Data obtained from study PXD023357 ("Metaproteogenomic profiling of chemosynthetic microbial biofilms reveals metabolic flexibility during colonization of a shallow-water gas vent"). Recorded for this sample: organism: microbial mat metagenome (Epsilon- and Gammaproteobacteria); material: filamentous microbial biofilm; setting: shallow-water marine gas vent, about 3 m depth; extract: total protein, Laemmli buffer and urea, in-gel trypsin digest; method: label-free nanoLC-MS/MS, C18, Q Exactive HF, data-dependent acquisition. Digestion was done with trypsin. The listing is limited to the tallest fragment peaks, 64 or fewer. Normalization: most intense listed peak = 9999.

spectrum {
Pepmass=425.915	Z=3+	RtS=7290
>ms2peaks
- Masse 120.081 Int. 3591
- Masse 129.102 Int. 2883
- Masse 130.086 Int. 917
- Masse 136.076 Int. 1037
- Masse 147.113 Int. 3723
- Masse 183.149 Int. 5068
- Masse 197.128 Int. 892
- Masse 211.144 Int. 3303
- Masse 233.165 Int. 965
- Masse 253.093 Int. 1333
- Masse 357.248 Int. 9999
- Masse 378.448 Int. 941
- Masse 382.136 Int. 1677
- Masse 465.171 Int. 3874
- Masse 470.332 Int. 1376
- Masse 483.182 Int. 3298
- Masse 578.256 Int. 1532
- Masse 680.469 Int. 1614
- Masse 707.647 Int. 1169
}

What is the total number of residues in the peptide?
Peptide length = 11 residues.

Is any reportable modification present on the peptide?
No modifications to list.

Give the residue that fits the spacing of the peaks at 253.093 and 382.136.
The difference is 129.043, which corresponds to glutamate (E), residue mass 129.043.

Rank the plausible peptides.
1. DHETLPLIPIK (99%)

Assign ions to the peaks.
| m/z | ion |
|---|---|
| 147.113 | y1 |
| 357.248 | y3 |
| 470.332 | y4 |
| 680.469 | y6 |
| 253.093 | b2 |
| 382.136 | b3 |
| 483.182 | b4 |
| 129.102 | y1-H2O |
| 130.086 | y1-NH3 |
| 465.171 | b4-H2O |
| 578.256 | b5-H2O |
| 183.149 | LP-CO internal |
| 211.144 | LP internal |